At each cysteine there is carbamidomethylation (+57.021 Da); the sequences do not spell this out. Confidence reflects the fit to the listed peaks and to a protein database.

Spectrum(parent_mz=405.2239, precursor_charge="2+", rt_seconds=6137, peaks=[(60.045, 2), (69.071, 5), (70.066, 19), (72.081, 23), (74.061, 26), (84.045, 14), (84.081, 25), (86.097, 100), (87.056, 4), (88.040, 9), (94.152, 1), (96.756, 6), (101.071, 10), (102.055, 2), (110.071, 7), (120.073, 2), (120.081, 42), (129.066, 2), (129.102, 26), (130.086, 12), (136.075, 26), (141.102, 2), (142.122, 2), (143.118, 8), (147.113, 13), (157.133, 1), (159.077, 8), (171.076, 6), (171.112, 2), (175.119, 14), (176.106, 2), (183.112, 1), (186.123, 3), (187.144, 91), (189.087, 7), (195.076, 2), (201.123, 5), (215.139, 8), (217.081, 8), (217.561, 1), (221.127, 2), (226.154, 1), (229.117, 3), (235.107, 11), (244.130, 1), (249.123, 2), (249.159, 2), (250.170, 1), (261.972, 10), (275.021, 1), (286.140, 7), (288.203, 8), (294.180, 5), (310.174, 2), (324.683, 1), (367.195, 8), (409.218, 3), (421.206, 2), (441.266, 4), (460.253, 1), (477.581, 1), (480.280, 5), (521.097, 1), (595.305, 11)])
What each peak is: [(74.061, "a1"), (84.081, "imm. K-NH3"), (86.097, "imm. L/I"), (88.040, "imm. D"), (129.102, "y1-H2O"), (130.086, "y1-NH3"), (136.075, "imm. Y"), (143.118, "int(LG-CO)"), (147.113, "y1"), (171.112, "int(LG)"), (187.144, "a2"), (201.123, "int(ID-CO)"), (215.139, "b2"), (229.117, "int(ID)"), (286.140, "int(DLG)"), (310.174, "y2"), (367.195, "y3"), (480.280, "y4"), (595.305, "y5")]
Ranked matches:
#1 TIDLGYK	confident, 99%
PTMs: none
Elemental formula: C37H60N8O12
Theoretical neutral mass: 808.4331 Da
Mass error: +0.2 ppm
Explained intensity: 60%
Bond coverage: 5 of 6
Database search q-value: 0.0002
Observed mass: 808.433 Da

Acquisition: The sample was obtained from Trichoplax sp. H2. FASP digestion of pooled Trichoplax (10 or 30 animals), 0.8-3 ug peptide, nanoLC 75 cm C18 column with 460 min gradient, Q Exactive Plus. Sample details: material: whole animals. Protease: trypsin. Fragmented using HCD.